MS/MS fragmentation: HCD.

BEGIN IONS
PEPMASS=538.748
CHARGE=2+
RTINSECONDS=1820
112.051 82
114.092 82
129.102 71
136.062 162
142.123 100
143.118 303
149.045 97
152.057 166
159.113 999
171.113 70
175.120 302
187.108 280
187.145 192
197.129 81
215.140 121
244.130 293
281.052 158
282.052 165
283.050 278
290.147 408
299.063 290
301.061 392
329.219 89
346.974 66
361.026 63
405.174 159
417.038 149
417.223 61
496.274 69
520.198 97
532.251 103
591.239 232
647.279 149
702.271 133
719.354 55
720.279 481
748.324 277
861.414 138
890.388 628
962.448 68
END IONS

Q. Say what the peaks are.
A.
mz,ion
175.120,y1 +R
290.147,y2 +D
405.174,y3 +D
520.198,y4 +D
591.239,y5 +A
720.279,y6 +E
890.388,y8 +GI
187.108,b2 +SV
244.130,b3 +G
702.271,y6-H2O
159.113,a2
143.118,int GI-CO
171.113,int GI

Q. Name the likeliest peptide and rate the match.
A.
1. SVGIEADDDR	99%